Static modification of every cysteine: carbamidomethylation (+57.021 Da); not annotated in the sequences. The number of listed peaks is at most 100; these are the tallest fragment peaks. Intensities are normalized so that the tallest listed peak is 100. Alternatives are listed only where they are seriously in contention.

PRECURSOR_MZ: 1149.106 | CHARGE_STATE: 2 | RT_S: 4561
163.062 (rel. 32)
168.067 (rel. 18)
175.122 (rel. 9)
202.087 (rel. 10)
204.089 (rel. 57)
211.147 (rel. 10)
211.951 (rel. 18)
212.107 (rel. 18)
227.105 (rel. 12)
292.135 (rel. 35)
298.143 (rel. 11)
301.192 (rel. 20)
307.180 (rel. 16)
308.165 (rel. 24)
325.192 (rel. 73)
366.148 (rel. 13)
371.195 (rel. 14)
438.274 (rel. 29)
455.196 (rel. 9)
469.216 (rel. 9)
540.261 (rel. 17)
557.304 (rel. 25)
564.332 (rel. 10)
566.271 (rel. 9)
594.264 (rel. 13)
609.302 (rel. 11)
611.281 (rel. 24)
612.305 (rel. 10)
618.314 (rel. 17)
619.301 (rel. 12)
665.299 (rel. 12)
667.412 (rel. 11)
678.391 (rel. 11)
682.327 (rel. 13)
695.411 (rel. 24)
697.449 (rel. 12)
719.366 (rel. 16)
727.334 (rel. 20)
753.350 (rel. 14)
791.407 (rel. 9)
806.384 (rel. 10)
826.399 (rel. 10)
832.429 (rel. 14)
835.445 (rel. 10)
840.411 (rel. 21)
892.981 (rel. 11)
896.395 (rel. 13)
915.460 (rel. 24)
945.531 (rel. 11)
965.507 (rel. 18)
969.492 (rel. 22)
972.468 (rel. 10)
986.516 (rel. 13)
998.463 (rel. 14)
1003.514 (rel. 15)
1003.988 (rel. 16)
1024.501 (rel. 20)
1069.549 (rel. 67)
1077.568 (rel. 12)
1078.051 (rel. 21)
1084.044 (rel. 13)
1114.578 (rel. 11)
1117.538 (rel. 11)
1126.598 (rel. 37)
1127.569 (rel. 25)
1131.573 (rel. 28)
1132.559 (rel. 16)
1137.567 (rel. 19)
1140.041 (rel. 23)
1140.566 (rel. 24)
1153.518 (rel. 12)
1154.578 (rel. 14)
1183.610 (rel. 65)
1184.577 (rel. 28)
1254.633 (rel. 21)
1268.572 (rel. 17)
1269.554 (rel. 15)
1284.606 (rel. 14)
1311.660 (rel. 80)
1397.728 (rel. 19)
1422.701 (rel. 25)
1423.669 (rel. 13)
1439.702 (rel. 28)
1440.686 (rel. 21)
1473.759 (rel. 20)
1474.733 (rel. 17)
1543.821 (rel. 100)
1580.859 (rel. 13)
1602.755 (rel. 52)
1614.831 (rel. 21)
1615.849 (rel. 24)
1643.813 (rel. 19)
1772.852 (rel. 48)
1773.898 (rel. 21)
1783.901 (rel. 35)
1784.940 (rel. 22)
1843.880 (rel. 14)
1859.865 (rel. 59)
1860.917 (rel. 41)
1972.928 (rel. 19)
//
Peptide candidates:
1) NPIISGLYQGAGGPGPGGFGAQGPK | very high
Mods: none | Molecular formula: C103H157N29O31 | Matched intensity: 32% | Bond coverage: 13 of 24 | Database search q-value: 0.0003 | Neutral mass: 2296.197 Da | Stretches of unproven order: N1-P2, G6-L7, P14-G15, P16-F19, G20-Q22, G23-K25
Marked peaks: {"y16": 1311.660, "b3": 325.192, "y12": 1069.549, "y18": 1602.755, "y20": 1772.852, "b4": 438.274, "y17": 1439.702, "y17-NH3": 1422.701, "y6": 557.304, "b7": 695.411, "b3-NH3": 308.165, "prec-NH3^2+": 1140.566, "y10": 915.460, "b9-NH3": 969.492, "y15": 1254.633, "y3": 301.192, "b2": 212.107, "b3-H2O": 307.180, "b12-NH3": 1154.578, "b9": 986.516, "y15-NH3^2+": 619.301, "a7": 667.412, "b7-NH3": 678.391, "b11": 1114.578}

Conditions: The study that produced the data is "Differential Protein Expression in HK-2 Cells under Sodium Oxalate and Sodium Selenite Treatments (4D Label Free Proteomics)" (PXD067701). The material is from Homo sapiens. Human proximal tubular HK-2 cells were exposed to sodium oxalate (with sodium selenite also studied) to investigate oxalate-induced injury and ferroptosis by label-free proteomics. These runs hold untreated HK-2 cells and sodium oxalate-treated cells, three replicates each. The sample: strain: HK-2; material: cells. Protease: trypsin. Spectra were acquired by HCD fragmentation; the instrument was Q Exactive.